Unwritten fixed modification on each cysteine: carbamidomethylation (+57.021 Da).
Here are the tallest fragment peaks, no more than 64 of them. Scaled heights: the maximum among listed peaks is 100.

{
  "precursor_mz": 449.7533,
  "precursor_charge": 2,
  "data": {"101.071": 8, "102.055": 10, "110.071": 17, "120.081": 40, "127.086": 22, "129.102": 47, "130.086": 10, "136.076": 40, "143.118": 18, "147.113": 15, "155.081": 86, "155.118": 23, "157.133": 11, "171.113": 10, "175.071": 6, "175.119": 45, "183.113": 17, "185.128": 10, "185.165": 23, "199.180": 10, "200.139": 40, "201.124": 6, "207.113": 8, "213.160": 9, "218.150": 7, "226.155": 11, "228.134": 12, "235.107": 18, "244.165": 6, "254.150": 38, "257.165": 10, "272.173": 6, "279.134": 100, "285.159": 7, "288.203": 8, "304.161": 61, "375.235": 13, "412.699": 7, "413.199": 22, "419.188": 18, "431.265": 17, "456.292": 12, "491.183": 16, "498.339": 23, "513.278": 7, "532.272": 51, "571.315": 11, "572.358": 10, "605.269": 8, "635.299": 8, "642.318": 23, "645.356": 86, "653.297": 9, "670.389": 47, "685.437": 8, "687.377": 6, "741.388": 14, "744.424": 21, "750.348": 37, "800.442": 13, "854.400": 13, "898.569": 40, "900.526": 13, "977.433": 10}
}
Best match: [Delta:H(2)C(2)]-AGVILDER (confidence 85%)
Calculated monoisotopic mass: 897.4920 Da; Share of listed intensity explained: 32%; Backbone bonds with an ion: 6 of 7; Precursor neutral mass: 897.492 Da; Order not fixed by the main ion series: A1-G2
Peak annotations: 102.06 -> immonium E, 127.09 -> a2, 155.08 -> b2, 175.12 -> y1, 226.16 -> a3, 254.15 -> b3, 304.16 -> y2, 419.19 -> y3, 532.27 -> y4, 645.36 -> y5, 744.42 -> y6

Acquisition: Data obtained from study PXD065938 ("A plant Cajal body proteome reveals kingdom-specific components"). The sample was sourced from Nicotiana benthamiana. Recorded for this sample: material: leaf nuclear fractions and isolated Cajal bodies; extract: fluorescence-activated sorted nuclei and particles, crosslink reversed; method: label-free, Orbitrap Exploris 480, top20 HCD; pooled peak list. Protein cleavage by trypsin. Multiply charged fragments may be listed at their singly charged m/z, since the data were charge-deconvoluted.